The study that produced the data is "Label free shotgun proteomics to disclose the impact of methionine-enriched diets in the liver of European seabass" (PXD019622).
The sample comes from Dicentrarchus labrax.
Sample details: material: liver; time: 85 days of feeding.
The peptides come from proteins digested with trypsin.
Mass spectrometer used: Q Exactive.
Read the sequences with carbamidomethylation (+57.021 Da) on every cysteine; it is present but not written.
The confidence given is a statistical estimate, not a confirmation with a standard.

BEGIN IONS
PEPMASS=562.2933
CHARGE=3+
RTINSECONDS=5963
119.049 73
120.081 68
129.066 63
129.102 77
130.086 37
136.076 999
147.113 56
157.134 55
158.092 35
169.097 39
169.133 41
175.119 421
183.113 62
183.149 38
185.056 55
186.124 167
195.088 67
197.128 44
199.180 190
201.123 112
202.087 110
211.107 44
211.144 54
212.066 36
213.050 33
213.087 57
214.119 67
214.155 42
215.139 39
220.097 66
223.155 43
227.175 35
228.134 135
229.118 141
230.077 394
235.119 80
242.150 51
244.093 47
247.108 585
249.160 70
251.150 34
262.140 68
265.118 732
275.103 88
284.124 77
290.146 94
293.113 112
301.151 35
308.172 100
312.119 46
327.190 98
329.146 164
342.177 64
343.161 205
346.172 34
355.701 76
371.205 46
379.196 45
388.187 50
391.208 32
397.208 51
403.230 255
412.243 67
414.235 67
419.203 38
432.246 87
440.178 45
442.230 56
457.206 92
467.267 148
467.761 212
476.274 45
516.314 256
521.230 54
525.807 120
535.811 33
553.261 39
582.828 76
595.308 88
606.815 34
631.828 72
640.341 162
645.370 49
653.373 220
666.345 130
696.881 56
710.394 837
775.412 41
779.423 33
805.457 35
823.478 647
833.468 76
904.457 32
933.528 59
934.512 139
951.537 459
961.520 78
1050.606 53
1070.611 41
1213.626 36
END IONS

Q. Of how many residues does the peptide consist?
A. The peptide is 14 residues long.

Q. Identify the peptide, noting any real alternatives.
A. EYLDNVQLGHILDR
Est. probability: 99%

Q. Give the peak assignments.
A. 136.08 is imm(Y), 158.09 is y1-NH3, 175.12 is y1, 186.12 is NV-CO internal, 195.09 is GH internal, 199.18 is IL-CO internal, 201.12 is LD-CO internal, 214.12 is NV internal, 214.16 is QL-CO internal, 223.16 is HI-CO internal, 227.18 is IL internal, 228.13 is VQ internal, 229.12 is LD internal, 230.08 is DN internal, 242.15 is QL internal, 251.15 is HI internal, 265.12 is a2, 275.10 is b2-H2O, 290.15 is y2, 293.11 is b2, 308.17 is LGH internal, 327.19 is y5++, 329.15 is DNV internal, 342.18 is NVQ internal, 343.16 is LDN internal, 355.70 is y6++, 388.19 is b3-H2O, 403.23 is y3, 412.24 is y7++, 442.23 is LDNV internal, 457.21 is DNVQ internal, 467.27 is y8-H2O++, 467.76 is y8-NH3++, 476.27 is y8++, 516.31 is y4, 521.23 is b4, 525.81 is y9++, 582.83 is y10++, 631.83 is y11-NH3++, 640.34 is y11++, 653.37 is y5, 696.88 is y12++, 710.39 is y6, 823.48 is y7, 933.53 is y8-H2O, 934.51 is y8-NH3, 951.54 is y8, 1050.61 is y9

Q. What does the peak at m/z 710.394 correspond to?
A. m/z 710.394 is due to y6, that is, the last 6 residues (GHILDR), charge 1+.

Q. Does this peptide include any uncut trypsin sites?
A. Missed cleavages: none.

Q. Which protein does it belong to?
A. ATP-binding cassette sub-family D member 3 (abcd3a, A0A8C4HLA8), residues 544 to 557.

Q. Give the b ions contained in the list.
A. b2 and b4.